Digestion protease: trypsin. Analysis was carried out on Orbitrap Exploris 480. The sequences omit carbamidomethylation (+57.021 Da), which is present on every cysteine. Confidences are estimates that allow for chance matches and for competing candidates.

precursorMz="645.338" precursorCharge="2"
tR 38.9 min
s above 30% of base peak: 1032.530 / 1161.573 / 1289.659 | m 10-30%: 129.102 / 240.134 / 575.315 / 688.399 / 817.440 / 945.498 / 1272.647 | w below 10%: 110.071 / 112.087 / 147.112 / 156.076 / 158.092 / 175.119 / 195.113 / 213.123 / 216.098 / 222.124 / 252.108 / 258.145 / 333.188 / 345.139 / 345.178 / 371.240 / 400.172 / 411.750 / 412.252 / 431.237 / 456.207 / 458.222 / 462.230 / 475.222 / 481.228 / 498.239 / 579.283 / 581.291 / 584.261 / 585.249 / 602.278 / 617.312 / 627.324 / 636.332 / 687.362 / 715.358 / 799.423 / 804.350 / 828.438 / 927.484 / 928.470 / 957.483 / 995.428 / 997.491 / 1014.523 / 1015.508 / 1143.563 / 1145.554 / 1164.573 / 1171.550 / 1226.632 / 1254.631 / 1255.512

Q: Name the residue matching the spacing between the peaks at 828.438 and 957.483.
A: The spacing comes out at 129.045. That corresponds to glutamate (E), residue mass 129.043.

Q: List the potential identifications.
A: KESQEIIESAR - almost certain

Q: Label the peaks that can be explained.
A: y9+ = 1032.530, y10+ = 1161.573, y7+ = 817.440, y6+ = 688.399, y8+ = 945.498, y5+ = 575.315, b2-H2O+ = 240.134, y1+ = 175.119, y4+ = 462.230, y3+ = 333.188, y10-H2O+ = 1143.563, b2+ = 258.145, prec-H2O++ = 636.332, y9-NH3+ = 1015.508, y9-H2O+ = 1014.523, b5+ = 602.278, y8-NH3+ = 928.470, b6+ = 715.358, y7-H2O+ = 799.423, b3+ = 345.178, b7+ = 828.438, b4-NH3+ = 456.207, y10++ = 581.291, b5-NH3+ = 585.249, int. SQ = 216.098, int. SQEI = 458.222, int. ESQ = 345.139, imm(R-NH3) = 112.087, y1-NH3+ = 158.092, y8-H2O+ = 927.484, b8+ = 957.483

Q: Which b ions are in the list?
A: b2, b3, b5, b6, b7 and b8.

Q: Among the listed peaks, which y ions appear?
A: y1, y3, y4, y5, y6, y7, y8, y9 and y10.